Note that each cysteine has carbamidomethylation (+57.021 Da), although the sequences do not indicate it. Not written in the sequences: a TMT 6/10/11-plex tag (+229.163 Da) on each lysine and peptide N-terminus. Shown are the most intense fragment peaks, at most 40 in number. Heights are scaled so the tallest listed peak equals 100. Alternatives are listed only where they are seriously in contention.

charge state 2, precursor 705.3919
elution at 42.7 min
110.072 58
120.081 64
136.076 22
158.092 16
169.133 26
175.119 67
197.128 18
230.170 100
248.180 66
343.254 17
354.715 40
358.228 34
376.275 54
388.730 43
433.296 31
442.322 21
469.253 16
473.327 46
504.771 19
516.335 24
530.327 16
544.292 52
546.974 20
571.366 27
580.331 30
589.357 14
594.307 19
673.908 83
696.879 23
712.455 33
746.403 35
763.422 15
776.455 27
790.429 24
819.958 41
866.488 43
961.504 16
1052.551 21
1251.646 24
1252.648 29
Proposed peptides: {"QADFVFAAVGR": "90%"}
Theoretical neutral mass: 1408.7666 Da
Error: +1.9 ppm
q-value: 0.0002
Taxon: Oceanidesulfovibrio marinus
Measured neutral mass: 1408.769 Da
Order not fixed by the main ion series: A2-D3, F4-V5, F6-G10
Annotation:
  120.081 imm F
  158.092 y(1)-NH3
  175.119 y(1)
  230.170 intact tag
  358.228 b(1)
  544.292 b(3)
  696.879 p-NH3^2+
  790.429 b(5)
  866.488 y(8)
  1052.551 y(10)
Likely also present: IVM(ox)SSFDNLSPVM(ox)GK (3+), giving y(1) 376.275, y(2) 433.296, b(2) 442.322, y(3) 580.331, b(3) 589.357, b(5) 763.422, y(5) 776.455, b(9) 1252.648

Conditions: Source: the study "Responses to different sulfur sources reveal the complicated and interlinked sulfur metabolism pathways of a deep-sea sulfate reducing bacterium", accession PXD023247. In terms of species, the sample is from Oceanidesulfovibrio marinus. Sample details: run type: fraction series; strain: CS1; material: cells. Digestion was done with trypsin. MS2 spectra: HCD, acquired on Q Exactive Plus.